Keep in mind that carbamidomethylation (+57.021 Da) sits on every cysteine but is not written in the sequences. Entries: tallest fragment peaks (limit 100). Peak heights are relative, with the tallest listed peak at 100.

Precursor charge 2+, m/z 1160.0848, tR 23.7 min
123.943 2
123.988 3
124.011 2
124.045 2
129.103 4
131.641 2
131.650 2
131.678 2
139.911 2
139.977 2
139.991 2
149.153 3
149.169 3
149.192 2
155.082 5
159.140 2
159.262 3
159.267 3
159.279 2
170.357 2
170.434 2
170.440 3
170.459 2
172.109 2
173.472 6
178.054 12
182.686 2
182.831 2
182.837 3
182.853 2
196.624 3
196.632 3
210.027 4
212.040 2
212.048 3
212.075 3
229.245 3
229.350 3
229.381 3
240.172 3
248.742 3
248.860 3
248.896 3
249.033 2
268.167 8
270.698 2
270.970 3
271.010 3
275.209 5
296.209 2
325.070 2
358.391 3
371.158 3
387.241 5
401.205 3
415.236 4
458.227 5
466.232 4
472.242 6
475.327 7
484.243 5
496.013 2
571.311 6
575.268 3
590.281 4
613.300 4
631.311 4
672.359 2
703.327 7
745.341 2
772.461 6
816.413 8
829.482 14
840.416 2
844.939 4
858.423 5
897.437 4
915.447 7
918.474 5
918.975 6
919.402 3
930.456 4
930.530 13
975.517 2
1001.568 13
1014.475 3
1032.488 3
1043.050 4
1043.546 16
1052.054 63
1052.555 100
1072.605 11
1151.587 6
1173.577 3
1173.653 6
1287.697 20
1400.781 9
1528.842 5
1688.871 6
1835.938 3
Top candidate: SEPGLFCQINTAATGPAETVKK
Assignment confidence: 0.99
Formula: C100H163N27O34S | Theoretical neutral mass: 2318.1576 Da | Error: -1.1 ppm | Explained intensity: 65% | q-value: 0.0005 | Source protein: Putative superoxide reductase (KsCSTR_48350, Q1PVQ5) | Residues: 2-23 | Organism: Kuenenia stuttgartiensis | Order not fixed by the main ion series: S1-E2, P3-G4, P16-E18, T19-V20
Peak annotations: 275.209 (y2), 475.327 (y4), 772.461 (y7), 829.482 (y8), 930.530 (y9), 1001.568 (y10), 1072.605 (y11), 1173.653 (y12), 1287.697 (y13), 1400.781 (y14), 1528.842 (y15), 1688.871 (y16), 844.939 (y16++), 1835.938 (y17), 918.474 (y17++), 1052.054 (y20++), 371.158 (b4), 484.243 (b5), 631.311 (b6), 919.402 (b8), 1032.488 (b9), 129.103 (y1-H2O), 1043.050 (y20-H2O++), 1043.546 (y20-NH3++), 466.232 (b5-H2O), 613.300 (b6-H2O), 1014.475 (b9-H2O), 1151.587 (prec-NH3++), 155.082 (int. PG), 268.167 (int. PGL), 401.205 (int. AETV), 415.236 (int. PGLF), 575.268 (int. PGLFC), 703.327 (int. PGLFCQ), 918.975 (y17++ iso1), 1052.555 (y20++ iso1)

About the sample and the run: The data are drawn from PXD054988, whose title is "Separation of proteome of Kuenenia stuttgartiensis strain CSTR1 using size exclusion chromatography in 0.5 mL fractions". The sample material stems from Candidatus Kuenenia stuttgartensis. Conditions of this sample: run type: fraction series; strain: CSTR1; material: cell extract; extract: size exclusion fraction F17 (0.5 mL); fraction: F17. The protease here was trypsin. Run on Orbitrap Fusion, fragmented with HCD.